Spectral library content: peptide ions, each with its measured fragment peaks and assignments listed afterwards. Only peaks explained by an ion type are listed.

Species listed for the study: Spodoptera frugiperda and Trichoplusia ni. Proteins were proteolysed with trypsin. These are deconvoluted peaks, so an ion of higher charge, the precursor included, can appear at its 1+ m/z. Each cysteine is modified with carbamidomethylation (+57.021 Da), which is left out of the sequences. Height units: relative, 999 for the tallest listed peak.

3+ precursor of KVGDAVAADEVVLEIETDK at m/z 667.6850
129.102 62 y1-H2O
147.113 52 y1
185.165 60 int. VL-CO
213.160 46 int. VL
215.140 57 int. LE-CO
243.134 112 int. LE
245.077 74 int. DE
258.109 38 int. AAD
262.140 66 y2
342.202 44 int. VLE
363.187 221 y3
400.222 32 b4
471.255 49 b5
474.219 78 y4-H2O
492.230 177 y4
570.326 173 b6
605.315 297 y5
641.362 160 b7
712.398 144 b8
716.344 97 y6-H2O
734.357 564 y6
827.424 368 b9
847.442 858 y7
928.480 100 a10
946.509 632 y8
956.469 999 b10
1027.541 63 a11
1037.527 33 b11-H2O
1045.581 115 y9
1055.538 648 b11
1154.608 206 b12
Estimated confidence: high, 99%

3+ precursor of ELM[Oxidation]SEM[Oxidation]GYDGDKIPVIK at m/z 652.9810
129.102 201 y1-H2O
130.086 120 y1-NH3
136.076 91 imm Y
147.113 304 y1
197.129 404 int. PV
215.139 523 a2
225.124 105 b2-H2O
235.074 80 int. M[Oxidation]S
243.134 93 b2
260.197 387 y2
364.117 94 int. M[Oxidation]SE
372.159 686 b3-H2O
456.319 999 y4
492.788 80 y9 2+
569.402 139 y5
697.497 89 y6
740.874 85 y13 2+
869.547 477 y8
984.577 317 y9
1204.660 668 y11
1351.693 558 y12
1503.768 454 y14-CH4SO
1549.759 162 y14-H2O
1567.771 707 y14
1650.802 358 y15-CH4SO
1714.797 205 y15
Estimated confidence: high, 99%